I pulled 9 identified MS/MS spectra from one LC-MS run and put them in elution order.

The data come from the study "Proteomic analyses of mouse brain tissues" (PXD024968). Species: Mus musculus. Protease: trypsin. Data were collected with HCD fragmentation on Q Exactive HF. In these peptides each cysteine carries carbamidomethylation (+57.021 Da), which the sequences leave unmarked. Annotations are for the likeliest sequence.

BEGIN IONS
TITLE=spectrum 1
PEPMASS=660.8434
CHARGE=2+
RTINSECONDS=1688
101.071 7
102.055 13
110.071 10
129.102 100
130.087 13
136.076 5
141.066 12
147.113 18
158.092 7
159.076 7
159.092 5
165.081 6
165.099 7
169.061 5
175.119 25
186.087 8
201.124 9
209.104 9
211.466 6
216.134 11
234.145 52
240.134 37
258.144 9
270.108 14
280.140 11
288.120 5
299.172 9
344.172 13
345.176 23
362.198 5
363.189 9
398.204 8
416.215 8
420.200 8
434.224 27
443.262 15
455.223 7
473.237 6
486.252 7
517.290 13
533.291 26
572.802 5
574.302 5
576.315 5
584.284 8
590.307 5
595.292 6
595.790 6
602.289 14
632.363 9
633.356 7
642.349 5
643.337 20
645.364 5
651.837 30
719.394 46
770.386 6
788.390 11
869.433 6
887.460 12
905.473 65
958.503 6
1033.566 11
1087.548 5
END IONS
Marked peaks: Imm-E = 102.055; y1-H2O = 129.102; y1-NH3 = 130.087; b2-H2O = 141.066; y1 = 147.113; b2 = 159.076; Imm-W = 159.092; y2-H2O = 216.134; y2 = 234.145; int. EK-H2O = 240.134; int. EK = 258.144; b3-H2O = 270.108; b3 = 288.120; y3-H2O = 345.176; y3 = 363.189; b4-H2O = 398.204; b4 = 416.215; y4 = 434.224; y9(2+) = 517.290; y5 = 533.291; y10-H2O(2+) = 572.802; a5 = 574.302; b5-H2O = 584.284; b5 = 602.289; y6 = 632.363; p-H2O(2+) = 651.837; y7 = 719.394; b7-H2O = 770.386; b7 = 788.390; b8 = 887.460; y8 = 905.473; b9 = 958.503; y9 = 1033.566; b10 = 1087.548
Likeliest peptide: GTEKWSVVAESK (99%)

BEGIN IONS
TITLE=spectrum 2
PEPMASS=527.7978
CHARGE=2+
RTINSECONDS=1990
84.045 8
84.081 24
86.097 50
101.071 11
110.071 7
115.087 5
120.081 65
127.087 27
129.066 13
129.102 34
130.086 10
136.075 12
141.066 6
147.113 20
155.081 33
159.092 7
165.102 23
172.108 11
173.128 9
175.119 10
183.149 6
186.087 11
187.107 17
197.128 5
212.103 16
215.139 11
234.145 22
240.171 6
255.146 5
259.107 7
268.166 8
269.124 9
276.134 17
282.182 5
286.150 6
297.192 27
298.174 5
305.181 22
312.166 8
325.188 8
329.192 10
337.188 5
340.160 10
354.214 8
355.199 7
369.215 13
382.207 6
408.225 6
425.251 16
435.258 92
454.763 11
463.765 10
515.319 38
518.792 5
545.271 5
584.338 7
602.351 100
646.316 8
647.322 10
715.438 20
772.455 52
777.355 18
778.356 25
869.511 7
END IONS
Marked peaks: Imm-K-NH3 = 84.081; Imm-L/I = 86.097; a2 = 101.071; int. GP-CO = 127.087; b2 = 129.066; y1-H2O = 129.102; y1-NH3 = 130.086; y1 = 147.113; int. GP = 155.081; b3 = 186.087; int. GGP = 212.103; y2 = 234.145; int. PGI = 268.166; int. GGPG = 269.124; int. PLA = 282.182; int. ISP = 298.174; y3 = 305.181; a5 = 312.166; int. GPGI = 325.188; b5 = 340.160; int. PGIS = 355.199; int. SPLA = 369.215; y9(2+) = 435.258; y10-H2O(2+) = 454.763; y10(2+) = 463.765; y5 = 515.319; p-H2O(2+) = 518.792; y6-H2O = 584.338; y6 = 602.351; y7 = 715.438; y8 = 772.455; y9 = 869.511
Likeliest peptide: AGGPGISPLASK (99%)

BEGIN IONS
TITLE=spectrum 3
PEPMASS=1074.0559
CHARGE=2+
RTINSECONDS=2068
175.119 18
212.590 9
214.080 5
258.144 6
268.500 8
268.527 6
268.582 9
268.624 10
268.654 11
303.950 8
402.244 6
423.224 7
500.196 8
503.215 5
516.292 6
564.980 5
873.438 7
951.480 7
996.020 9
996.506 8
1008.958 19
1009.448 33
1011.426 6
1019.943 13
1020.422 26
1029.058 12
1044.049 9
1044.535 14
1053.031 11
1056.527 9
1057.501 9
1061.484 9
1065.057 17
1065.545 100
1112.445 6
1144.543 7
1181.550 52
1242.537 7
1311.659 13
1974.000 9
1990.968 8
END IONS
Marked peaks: y1 = 175.119; y4 = 402.244; y5 = 516.292; b16(2+) = 873.438; b18(2+) = 951.480; y19(2+) = 996.020; b8 = 996.506; p-H2O(2+) = 1065.057; p-NH3(2+) = 1065.545; y13 = 1311.659; y19-NH3 = 1974.000; y19 = 1990.968
Likeliest peptide: RINMAHLCIAGSHAVNGVAR (90%)

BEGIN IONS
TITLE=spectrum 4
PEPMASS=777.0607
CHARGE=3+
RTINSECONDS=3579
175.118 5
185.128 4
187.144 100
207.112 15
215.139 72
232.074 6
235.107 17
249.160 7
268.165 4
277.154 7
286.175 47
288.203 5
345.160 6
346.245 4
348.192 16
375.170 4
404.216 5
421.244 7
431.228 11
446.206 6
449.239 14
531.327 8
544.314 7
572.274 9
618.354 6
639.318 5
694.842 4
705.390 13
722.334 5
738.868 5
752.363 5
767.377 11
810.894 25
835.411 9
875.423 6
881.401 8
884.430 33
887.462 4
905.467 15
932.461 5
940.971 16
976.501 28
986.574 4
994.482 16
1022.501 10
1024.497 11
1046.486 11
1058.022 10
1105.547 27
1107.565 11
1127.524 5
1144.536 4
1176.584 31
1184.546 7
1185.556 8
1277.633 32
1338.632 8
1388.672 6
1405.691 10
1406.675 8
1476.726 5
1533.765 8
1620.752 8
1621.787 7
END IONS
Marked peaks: int. LA = 185.128; a2 = 187.144; int. AY-CO = 207.112; b2 = 215.139; int. AY = 235.107; int. YL-CO = 249.160; b3-H2O = 268.165; int. YL = 277.154; b3 = 286.175; y3 = 346.245; int. LAY = 348.192; a4 = 421.244; b4-H2O = 431.228; b4 = 449.239; y6 = 531.327; b5-H2O = 544.314; y7 = 618.354; y14(2+) = 639.318; y15-NH3(2+) = 694.842; y8 = 705.390; y16(2+) = 738.868; y17(2+) = 767.377; y18(2+) = 810.894; y19-H2O(2+) = 875.423; y19(2+) = 884.430; y10-H2O = 887.462; y10 = 905.467; y20-NH3(2+) = 932.461; y20(2+) = 940.971; y11 = 976.501; y21(2+) = 1022.501; y22(2+) = 1058.022; y12 = 1105.547; y13 = 1176.584; y14 = 1277.633; y15-NH3 = 1388.672; y15 = 1405.691; y16 = 1476.726
Likeliest peptide: TLAYLFSGAQTAEAEASSGGAAKK (99%)

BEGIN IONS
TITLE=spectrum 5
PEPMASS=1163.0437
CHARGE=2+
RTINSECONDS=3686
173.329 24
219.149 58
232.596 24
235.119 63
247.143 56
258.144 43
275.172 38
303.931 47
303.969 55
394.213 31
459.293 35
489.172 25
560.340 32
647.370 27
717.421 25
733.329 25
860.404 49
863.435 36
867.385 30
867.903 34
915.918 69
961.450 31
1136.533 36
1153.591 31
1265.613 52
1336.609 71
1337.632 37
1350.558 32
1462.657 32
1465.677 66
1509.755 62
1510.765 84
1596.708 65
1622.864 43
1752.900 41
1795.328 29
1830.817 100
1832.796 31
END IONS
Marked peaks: a2 = 219.149; int. PH = 235.119; b2 = 247.143; y2-NH3 = 258.144; y2 = 275.172; b3 = 394.213; y4 = 459.293; y5 = 560.340; y6 = 647.370; b7 = 860.404; y8 = 863.435; y15(2+) = 867.385; y16(2+) = 915.918; y11 = 1265.613; b12 = 1462.657; y13 = 1465.677; y14 = 1596.708; y16 = 1830.817
Likeliest peptide: FVFTPHMEAECLSESTALQK (99%)

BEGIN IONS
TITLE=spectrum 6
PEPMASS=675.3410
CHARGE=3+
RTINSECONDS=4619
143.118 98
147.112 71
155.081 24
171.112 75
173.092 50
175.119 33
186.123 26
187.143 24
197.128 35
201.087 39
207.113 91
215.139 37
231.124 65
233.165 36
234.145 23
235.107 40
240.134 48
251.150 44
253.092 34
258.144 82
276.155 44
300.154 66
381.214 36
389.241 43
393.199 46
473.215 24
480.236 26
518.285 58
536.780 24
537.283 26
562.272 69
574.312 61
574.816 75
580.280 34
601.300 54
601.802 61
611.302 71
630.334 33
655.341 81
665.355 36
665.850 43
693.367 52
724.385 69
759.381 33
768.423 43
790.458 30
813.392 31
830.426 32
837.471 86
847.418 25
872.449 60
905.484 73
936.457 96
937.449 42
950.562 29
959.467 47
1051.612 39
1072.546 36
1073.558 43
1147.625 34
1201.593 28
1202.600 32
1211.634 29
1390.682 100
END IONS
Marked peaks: y1 = 147.112; y2 = 234.145; b2 = 253.092; y3 = 381.214; y5 = 611.302; y6 = 724.385; b7 = 813.392; y7 = 837.471; y8 = 950.562; y9 = 1051.612; y10 = 1211.634
Likeliest peptide: HDFKDGICTLLITEFSK (99%)

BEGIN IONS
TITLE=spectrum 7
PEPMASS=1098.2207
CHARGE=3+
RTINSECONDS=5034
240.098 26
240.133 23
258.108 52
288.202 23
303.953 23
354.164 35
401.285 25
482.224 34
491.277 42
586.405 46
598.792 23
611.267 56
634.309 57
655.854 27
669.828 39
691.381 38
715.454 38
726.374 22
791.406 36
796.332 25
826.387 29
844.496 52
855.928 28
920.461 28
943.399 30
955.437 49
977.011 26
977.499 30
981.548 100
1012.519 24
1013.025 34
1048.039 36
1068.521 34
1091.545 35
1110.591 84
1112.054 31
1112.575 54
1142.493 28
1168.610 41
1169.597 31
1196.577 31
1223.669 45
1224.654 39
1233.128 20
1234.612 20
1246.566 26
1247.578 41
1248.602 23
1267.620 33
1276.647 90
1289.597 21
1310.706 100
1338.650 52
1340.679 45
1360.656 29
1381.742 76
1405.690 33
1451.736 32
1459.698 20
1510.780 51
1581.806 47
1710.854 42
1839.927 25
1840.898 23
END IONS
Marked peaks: int. QE-H2O = 240.098; int. QE = 258.108; y2 = 288.202; y3 = 401.285; y8(2+) = 491.277; y5 = 586.405; y11(2+) = 655.854; y12(2+) = 691.381; y6 = 715.454; y14(2+) = 791.406; y7 = 844.496; y15(2+) = 855.928; y16(2+) = 920.461; y17(2+) = 977.011; y8 = 981.548; y9 = 1110.591; y10 = 1223.669; b23(2+) = 1289.597; y11 = 1310.706; y12 = 1381.742; y13 = 1510.780; y14 = 1581.806; y15 = 1710.854; y16 = 1839.927
Likeliest peptide: [-17.0265]-QIDQEKSELQASLEEAEASLEHEEGKILR (90%)

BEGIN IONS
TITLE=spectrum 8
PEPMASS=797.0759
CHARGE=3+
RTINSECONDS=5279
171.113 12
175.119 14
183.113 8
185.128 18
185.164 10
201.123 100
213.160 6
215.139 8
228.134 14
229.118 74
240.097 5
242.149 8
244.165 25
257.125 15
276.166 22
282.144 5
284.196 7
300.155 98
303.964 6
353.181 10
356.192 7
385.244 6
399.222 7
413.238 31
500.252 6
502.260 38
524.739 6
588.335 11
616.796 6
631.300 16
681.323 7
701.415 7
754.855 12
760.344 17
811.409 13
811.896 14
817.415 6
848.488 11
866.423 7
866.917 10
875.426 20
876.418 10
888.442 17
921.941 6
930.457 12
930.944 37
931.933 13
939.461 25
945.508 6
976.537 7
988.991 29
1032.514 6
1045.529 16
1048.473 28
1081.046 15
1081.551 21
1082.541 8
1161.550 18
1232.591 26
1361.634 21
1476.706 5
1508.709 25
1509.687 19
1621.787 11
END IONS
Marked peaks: y1 = 175.119; int. IA = 185.128; int. LV-CO = 185.164; a2 = 201.123; int. LV = 213.160; int. VQ = 228.134; b2 = 229.118; int. QL = 242.149; int. QQ = 257.125; y2 = 276.166; b3-H2O = 282.144; int. ALV = 284.196; b3 = 300.155; int. VQQ = 356.192; a4 = 385.244; b4 = 413.238; y4 = 502.260; y8(2+) = 524.739; y10(2+) = 616.796; y5 = 631.300; y11(2+) = 681.323; y12(2+) = 754.855; y6 = 760.344; y14-H2O(2+) = 866.423; y14-NH3(2+) = 866.917; y14(2+) = 875.426; y7 = 888.442; y15-H2O(2+) = 930.457; y15-NH3(2+) = 930.944; y15(2+) = 939.461; y16(2+) = 988.991; y17(2+) = 1045.529; y8 = 1048.473; y18(2+) = 1081.046; y18(2+) M+1 = 1081.551; y9 = 1161.550; y10 = 1232.591; y11 = 1361.634; y12 = 1508.709; y13 = 1621.787
Likeliest peptide: DIALVQQLFEALCKEEPETR (99%)

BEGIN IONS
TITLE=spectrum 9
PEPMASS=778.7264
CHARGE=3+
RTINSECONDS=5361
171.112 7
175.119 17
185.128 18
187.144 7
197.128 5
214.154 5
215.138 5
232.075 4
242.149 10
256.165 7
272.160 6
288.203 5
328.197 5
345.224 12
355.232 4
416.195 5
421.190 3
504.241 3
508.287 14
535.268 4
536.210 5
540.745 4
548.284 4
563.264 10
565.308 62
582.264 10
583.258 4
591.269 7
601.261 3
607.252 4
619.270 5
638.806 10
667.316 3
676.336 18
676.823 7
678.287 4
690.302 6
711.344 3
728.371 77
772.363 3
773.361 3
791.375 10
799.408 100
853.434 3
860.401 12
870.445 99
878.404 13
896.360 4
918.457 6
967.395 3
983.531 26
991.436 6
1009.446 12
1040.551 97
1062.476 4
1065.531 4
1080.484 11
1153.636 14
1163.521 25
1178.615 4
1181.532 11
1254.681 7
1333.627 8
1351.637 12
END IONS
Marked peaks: int. LG = 171.112; y1 = 175.119; b2 = 185.128; int. TL-CO = 187.144; int. TL-H2O = 197.128; int. TL = 215.138; int. AC = 232.075; int. GLA = 242.149; b3 = 256.165; int. TLG = 272.160; y2 = 288.203; y3-NH3 = 328.197; y3 = 345.224; int. LGLA = 355.232; b4 = 416.195; int. CFL = 421.190; y4 = 508.287; a5 = 535.268; y5-NH3 = 548.284; b5 = 563.264; y5 = 565.308; y6-NH3 = 711.344; y6 = 728.371; b7-H2O = 773.361; b7 = 791.375; y7 = 799.408; b8-H2O = 860.401; y8 = 870.445; b8 = 878.404; y9 = 983.531; b9-H2O = 991.436; b9 = 1009.446; y10 = 1040.551; b10-H2O = 1062.476; b10 = 1080.484; y11 = 1153.636; b11-H2O = 1163.521; b11 = 1181.532; y12 = 1254.681; b13-H2O = 1333.627; b13 = 1351.637
Likeliest peptide: LAACFLDSMATLGLAAYGYGIR (99%)